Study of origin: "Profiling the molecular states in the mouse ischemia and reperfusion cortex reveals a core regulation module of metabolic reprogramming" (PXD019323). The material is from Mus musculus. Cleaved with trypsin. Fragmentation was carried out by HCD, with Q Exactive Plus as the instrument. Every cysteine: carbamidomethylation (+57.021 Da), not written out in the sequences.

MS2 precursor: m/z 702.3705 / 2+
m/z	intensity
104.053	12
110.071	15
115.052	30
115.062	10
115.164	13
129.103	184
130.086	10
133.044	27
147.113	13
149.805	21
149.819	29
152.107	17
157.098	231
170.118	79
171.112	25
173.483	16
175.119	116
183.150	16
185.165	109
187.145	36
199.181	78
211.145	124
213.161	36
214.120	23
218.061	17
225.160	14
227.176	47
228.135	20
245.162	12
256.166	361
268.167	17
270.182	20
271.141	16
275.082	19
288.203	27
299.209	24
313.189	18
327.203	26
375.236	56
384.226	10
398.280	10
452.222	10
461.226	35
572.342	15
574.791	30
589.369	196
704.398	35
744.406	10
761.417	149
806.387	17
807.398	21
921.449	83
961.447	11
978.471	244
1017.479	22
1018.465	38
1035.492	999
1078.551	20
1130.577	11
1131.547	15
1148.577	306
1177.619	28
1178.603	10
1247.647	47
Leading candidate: GVVLGGCGDK(hib)SIR
Confidence: 0.90
Modified residues: hydroxyisobutyrylation on K10
Molecular formula: C58H102N18O20S
Calculated monoisotopic mass: 1402.7238 Da
Mass error: +1.8 ppm
Source protein: 4-aminobutyrate aminotransferase, mitochondrial (Abat, P61922)
Measured neutral mass: 1402.726 Da
Residues whose order the peaks leave open: G1-V2
Ions assigned: 1035.49 is y9 | 256.17 is b3 | 1148.58 is y10 | 978.47 is y8 | 157.10 is b2 | 589.37 is y4 | 129.10 is a2 | 761.42 is y6 | 175.12 is y1 | 185.17 is int(VL-CO) | 921.45 is y7 | 375.24 is y3 | 1247.65 is y11 | 1018.47 is y9-NH3 | 213.16 is int(VL) | 461.23 is y7(2+) | 704.40 is y5 | 115.05 is int(GG) | 574.79 is y10(2+) | 288.20 is y2 | 133.04 is C(cam) immonium | 327.20 is int(VLGG) | 171.11 is int(LG) | 1017.48 is y9-H2O | 228.14 is int(LGG) | 270.18 is int(VLG) | 275.08 is int(GGC) | 218.06 is int(GC) | 572.34 is y4-NH3 | 1131.55 is y10-NH3 | 961.45 is y8-NH3 | 452.22 is y7-H2O(2+)